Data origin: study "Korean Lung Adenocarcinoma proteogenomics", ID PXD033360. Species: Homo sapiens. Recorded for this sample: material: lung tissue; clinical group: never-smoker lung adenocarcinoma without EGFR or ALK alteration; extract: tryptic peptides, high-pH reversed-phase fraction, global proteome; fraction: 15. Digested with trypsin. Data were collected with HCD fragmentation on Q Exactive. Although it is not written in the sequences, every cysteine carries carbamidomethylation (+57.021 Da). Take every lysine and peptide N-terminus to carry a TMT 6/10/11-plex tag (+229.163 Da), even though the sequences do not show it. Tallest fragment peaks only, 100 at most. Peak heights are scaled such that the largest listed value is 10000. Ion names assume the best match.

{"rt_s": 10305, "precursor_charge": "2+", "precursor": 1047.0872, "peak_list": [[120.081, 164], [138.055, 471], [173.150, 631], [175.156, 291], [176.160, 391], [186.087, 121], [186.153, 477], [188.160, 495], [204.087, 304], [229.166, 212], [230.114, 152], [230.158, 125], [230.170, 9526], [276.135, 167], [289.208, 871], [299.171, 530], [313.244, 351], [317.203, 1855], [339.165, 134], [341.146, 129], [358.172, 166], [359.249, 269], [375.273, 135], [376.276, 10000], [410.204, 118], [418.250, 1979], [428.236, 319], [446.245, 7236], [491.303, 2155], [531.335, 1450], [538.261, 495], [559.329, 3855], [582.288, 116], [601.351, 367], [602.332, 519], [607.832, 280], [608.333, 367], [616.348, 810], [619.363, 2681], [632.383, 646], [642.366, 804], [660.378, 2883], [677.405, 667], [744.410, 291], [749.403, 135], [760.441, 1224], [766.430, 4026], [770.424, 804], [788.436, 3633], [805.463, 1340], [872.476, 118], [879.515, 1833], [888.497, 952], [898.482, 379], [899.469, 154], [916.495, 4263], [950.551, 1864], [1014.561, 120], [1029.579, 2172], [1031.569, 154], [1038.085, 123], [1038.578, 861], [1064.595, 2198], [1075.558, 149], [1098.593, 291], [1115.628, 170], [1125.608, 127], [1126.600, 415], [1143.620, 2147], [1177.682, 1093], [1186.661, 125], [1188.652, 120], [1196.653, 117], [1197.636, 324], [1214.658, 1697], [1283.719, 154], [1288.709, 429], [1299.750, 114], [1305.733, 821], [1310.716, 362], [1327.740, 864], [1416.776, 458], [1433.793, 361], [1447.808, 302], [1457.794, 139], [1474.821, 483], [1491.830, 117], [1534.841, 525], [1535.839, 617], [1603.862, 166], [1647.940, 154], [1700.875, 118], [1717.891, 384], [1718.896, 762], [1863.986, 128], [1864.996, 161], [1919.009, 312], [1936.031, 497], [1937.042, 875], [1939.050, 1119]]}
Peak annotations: y1 +K 376.276; y2 +D 491.303; y3 +Q 619.363; y4 +F 766.430; y5 +L 879.515; y6 +A 950.551; y7 +N 1064.595; y8 +L 1177.682; y9 +Q 1305.733; y10 +Q 1433.793; y11 +T 1534.841; y12 +L 1647.940; b1 +S 317.203; b2 +E 446.245; b3 +L 559.329; b4 +T 660.378; b5 +Q 788.436; b6 +Q 916.495; b7 +L 1029.579; b8 +N 1143.620; b9 +A 1214.658; b10 +L 1327.740; b11 +F 1474.821; b13 +QD 1717.891; y1-NH3 359.249; y3-H2O 601.351; y3-NH3 602.332; y4-NH3 749.403; y9-NH3 1288.709; y10-NH3 1416.776; b2-H2O 428.236; b4-H2O 642.366; b5-H2O 770.424; b6-H2O 898.482; b6-NH3 899.469; b8-H2O 1125.608; b8-NH3 1126.600; b9-H2O 1196.653; b9-NH3 1197.636; b10-NH3 1310.716; b11-NH3 1457.794; b13-NH3 1700.875; a1 289.208; a2 418.250; a3 531.335; a4 632.383; a5 760.441; a6 888.497; a8 1115.628; a9 1186.661; a10 1299.750; parent-H2O^2 1038.085; parent-NH3^2 1038.578; internal-NA 186.087; internal-TQ 230.114; internal-FQ 276.135; internal-LNA 299.171; internal-TQQ 358.172; F immonium 120.081; cleaved tag 230.170; y11 isotope 1535.839; b13 isotope 1718.896
Putative IDs:
- SELTQQLNALFQDK (firm, 99%)
Elemental formula: C87[13C]8H155N21[15N]2O29
Error: +1.4 ppm
Matched intensity: 87%
Cleavages seen: 13 of 13
Protein match: Apolipoprotein A-IV (APOA4, P06727)
Order not fixed by the main ion series: none